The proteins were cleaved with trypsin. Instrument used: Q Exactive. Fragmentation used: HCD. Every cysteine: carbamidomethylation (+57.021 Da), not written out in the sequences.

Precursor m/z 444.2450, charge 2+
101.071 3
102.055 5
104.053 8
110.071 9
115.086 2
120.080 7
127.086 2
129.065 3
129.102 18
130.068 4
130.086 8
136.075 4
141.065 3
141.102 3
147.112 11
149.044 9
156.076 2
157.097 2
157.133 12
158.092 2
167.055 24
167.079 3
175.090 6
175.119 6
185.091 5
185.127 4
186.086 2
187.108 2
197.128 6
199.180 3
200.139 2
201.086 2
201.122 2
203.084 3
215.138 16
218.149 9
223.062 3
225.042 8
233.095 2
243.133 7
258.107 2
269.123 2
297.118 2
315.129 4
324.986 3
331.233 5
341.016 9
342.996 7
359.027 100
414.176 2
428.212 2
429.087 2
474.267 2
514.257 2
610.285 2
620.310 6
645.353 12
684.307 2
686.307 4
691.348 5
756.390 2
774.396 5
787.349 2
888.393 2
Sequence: IEGGAELAK (0.99)
Calculated mass: 886.4760 Da; Precursor mass error: -0.6 ppm; Backbone bonds with an ion: 6 of 8; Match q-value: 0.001; Precursor neutral mass: 886.475 Da; Residues the ladder does not order: G3-A5
Annotation: 129.102 = y1-H2O; 215.138 = a2; 645.353 = y7; 147.112 = y1; 218.149 = y2; 130.086 = y1-NH3; 243.133 = b2; 774.396 = y8; 102.055 = Imm-E; 331.233 = y3; 756.390 = y8-H2O; 428.212 = b5; 200.139 = y2-H2O; 201.122 = y2-NH3